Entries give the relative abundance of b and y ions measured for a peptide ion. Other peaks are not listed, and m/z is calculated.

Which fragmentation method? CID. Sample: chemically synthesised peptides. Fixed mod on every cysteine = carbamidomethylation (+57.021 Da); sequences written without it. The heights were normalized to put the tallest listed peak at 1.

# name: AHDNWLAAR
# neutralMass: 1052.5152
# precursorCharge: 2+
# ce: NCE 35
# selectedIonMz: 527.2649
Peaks
845.426=1.00 = y7
491.746=0.66 = y8++
209.103=0.35 = b2
730.399=0.30 = y6
430.277=0.18 = y4
317.193=0.13 = y3
616.357=0.13 = y5
324.130=0.10 = b3
737.337=0.08 = b6
624.253=0.08 = b5
438.173=0.05 = b4
808.374=0.05 = b7
879.411=0.05 = b8
246.156=0.04 = y2
175.119=0.04 = y1
369.172=0.02 = b6++
440.209=0.01 = b8++
982.485=0.01 = y8
404.690=0.01 = b7++
423.217=0.01 = y7++
215.642=0.01 = y4++

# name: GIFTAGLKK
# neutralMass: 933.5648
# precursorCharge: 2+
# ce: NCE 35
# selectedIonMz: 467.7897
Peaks
382.737=1.00 = y7++
764.466=0.77 = y7
617.398=0.42 = y6
516.350=0.23 = y5
445.313=0.23 = y4
171.113=0.09 = b2
660.372=0.07 = b7
318.181=0.07 = b3
419.229=0.06 = b4
147.113=0.04 = y1
490.266=0.03 = b5
788.466=0.03 = b8
275.208=0.03 = y2
439.279=0.03 = y8++
388.292=0.02 = y3
547.287=0.02 = b6
309.203=0.01 = y6++
394.737=0.01 = b8++
223.160=0.01 = y4++

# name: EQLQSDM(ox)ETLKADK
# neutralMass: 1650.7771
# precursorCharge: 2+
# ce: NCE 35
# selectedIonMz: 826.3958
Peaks
1153.541=1.00 = y10
697.845=0.95 = y12++
951.482=0.90 = y8
1281.599=0.35 = y11
333.177=0.35 = y3
675.404=0.33 = y6
753.343=0.31 = b13++
461.272=0.28 = y4
761.875=0.27 = y13++
804.446=0.25 = y7
1505.679=0.24 = b13
1066.509=0.21 = y9
1394.683=0.19 = y12
574.356=0.19 = y5
701.310=0.18 = b6
1191.520=0.13 = b10
262.140=0.12 = y2
1319.615=0.12 = b11
641.303=0.12 = y11++
1390.652=0.11 = b12
977.388=0.09 = b8
258.108=0.08 = b2
371.193=0.08 = b3
499.251=0.06 = b4
1078.436=0.06 = b9
577.274=0.05 = y10++
695.830=0.02 = b12++
586.283=0.02 = b5
476.244=0.02 = y8++
1522.742=0.01 = y13
660.311=0.01 = b11++
848.345=0.01 = b7
533.758=0.01 = y9++

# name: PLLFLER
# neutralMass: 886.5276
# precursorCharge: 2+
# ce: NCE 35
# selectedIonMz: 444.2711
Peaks
677.398=1.00 = y5
564.314=0.42 = y4
211.144=0.34 = b2
324.228=0.15 = b3
417.246=0.12 = y3
790.482=0.11 = y6
304.162=0.04 = y2
471.297=0.04 = b4
175.119=0.03 = y1
713.423=0.02 = b6
584.381=0.02 = b5
395.745=0.01 = y6++
339.203=0.01 = y5++
282.661=0.01 = y4++